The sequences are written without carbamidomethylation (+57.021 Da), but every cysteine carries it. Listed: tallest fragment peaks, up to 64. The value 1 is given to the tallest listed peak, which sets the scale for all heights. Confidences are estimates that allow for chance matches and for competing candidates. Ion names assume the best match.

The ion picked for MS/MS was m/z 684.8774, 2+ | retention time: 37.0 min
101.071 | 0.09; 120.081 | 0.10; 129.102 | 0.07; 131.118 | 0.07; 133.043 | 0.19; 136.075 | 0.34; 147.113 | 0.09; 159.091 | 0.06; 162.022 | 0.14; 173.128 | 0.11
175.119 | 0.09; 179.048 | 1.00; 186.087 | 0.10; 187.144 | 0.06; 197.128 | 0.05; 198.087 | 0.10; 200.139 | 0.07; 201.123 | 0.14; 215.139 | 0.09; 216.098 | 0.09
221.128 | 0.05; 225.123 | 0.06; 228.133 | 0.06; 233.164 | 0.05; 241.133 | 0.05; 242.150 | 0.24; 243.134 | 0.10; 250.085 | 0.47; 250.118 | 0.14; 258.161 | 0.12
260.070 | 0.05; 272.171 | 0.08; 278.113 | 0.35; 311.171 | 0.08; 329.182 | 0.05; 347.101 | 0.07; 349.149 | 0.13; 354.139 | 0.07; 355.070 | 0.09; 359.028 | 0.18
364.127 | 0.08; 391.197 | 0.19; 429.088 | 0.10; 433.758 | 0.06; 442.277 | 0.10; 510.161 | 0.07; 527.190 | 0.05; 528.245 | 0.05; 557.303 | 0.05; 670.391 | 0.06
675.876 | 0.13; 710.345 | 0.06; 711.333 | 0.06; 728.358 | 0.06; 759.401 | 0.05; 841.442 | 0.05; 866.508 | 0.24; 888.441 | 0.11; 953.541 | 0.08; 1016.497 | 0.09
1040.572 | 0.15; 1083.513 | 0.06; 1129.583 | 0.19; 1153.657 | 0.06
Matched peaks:
101.071: a1+
175.119: y1+
198.087: b2-H2O+
216.098: b2+
272.171: y2+
311.171: b3-H2O+
329.182: b3+
433.758: y8++
442.277: y4+
557.303: y5+
670.391: y6+
675.876: parent-H2O++
866.508: y8+
953.541: y9+
1040.572: y10+
1153.657: y11+
Call: QSISSPVLDAVPR [confident]
Modified residues: none
Elemental formula: C59H101N17O20
Monoisotopic mass: 1367.7409 Da
Explained intensity: 19%
Protein: Serine/arginine repetitive matrix protein 2 (SRRM2, Q9UQ35)
Protein positions: 1400-1412
Organism: Homo sapiens
Observed mass: 1367.740 Da
Peptide ends: one end was not made by the enzyme
Residues the ladder does not order: Q1-S2, P6-V7, A10-V11

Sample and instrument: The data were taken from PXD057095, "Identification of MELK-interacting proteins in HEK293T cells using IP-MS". Species sampled: Homo sapiens. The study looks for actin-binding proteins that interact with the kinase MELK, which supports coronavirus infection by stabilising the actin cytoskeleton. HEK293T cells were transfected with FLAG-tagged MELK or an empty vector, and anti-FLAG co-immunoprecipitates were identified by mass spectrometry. Experimental condition: strain: HEK293T; material: cell lysate; extract: anti-FLAG immunoprecipitate, 3×FLAG peptide eluate; time: 48 h after transfection. Protease for the digest: trypsin. Instrument: Q Exactive HF; fragmentation: HCD.